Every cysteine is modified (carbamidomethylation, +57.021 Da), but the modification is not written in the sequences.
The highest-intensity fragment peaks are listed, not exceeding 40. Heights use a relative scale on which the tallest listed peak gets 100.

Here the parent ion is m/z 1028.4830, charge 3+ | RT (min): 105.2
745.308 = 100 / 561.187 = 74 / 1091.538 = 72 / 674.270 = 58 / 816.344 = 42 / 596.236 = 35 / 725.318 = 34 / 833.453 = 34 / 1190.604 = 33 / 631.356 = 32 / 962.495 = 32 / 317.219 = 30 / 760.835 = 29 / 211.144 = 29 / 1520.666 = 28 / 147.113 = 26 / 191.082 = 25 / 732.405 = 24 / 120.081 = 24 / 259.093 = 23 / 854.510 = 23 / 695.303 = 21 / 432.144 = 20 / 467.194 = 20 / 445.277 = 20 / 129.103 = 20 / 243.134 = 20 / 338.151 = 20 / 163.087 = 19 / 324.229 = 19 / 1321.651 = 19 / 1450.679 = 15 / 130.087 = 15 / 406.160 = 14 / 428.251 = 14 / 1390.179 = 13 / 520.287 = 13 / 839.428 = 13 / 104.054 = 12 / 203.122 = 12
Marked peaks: 147.113 y_1+ +K | 317.219 y_3+ +GL | 445.277 y_4+ +Q | 631.356 y_5+ +W | 732.405 y_6+ +T | 833.453 y_7+ +T | 962.495 y_8+ +E | 1091.538 y_9+ +E | 1190.604 y_10+ +V | 1321.651 y_11+ +M | 1450.679 y_12+ +E | 191.082 b_1+ +(carb)-F | 338.151 b_2+ +F | 467.194 b_3+ +E | 596.236 b_4+ +E | 695.303 b_5+ +V | 725.318 b_12++ | 1520.666 b_13+ +A | 760.835 b_13++ | 129.103 y_1-H2O+ | 130.087 y_1-NH3+ | 428.251 y_4-NH3+ | 163.087 a_1+ | 243.134 internal LE | 259.093 internal EE | 406.160 internal FEE | 104.054 imm. M | 120.081 imm. F
Possible peptides: {"(carb)-FFEEVNDPAKNDALEMVEETTWQGLK": "99%"}
Modifications: carbamylation on the N-terminus
Theoretical neutral mass: 3082.4230 Da
Matched intensity: 63%
Protein match: Very long-chain specific acyl-CoA dehydrogenase, mitochondrial (ACADVL, P49748)
Residues: 112-137

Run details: Source organism: Homo sapiens. Experimental condition: material: kidney tissue; method: LC-MS/MS, Q Exactive HF. The proteins underwent trypsin digestion. Fragmentation: HCD.